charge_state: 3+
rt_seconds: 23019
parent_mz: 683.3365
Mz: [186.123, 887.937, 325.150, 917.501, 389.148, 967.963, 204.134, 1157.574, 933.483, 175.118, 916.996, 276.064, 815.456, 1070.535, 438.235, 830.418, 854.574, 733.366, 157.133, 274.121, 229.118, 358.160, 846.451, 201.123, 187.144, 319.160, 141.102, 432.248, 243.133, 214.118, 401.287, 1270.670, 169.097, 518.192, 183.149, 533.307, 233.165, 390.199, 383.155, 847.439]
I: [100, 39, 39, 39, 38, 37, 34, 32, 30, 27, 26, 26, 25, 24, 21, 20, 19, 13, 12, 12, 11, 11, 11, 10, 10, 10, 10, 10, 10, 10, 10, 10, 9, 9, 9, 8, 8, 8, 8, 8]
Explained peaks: y1 (175.118), y3 (401.287), y6 (733.366), y7 (846.451), y8 (933.483), y9 (1070.535), y10 (1157.574), y11 (1270.670), y14++ (830.418), y15++ (887.937), y16++ (967.963), b2 (274.121), b3 (389.148), int. DLE (358.160), int. C(+57.02)DLE (518.192)
Peptide call: IC(+57.02)DLEFISHSLGC(+57.02)DIIR, 99%
Molecular formula: C88H142N24O28S2 | Calculated mass: 2046.9867 Da | Precursor mass error: +0.5 ppm | Precursor neutral mass: 2046.988 Da | Order taken from the database: L4-F6, G12-D14

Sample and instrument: Species: Trichoplax sp. H2. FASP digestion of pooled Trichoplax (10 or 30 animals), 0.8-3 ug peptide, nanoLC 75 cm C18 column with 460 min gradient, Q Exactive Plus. Conditions of this sample: material: whole animals. Proteolytic enzyme: trypsin. Precursors were fragmented using HCD.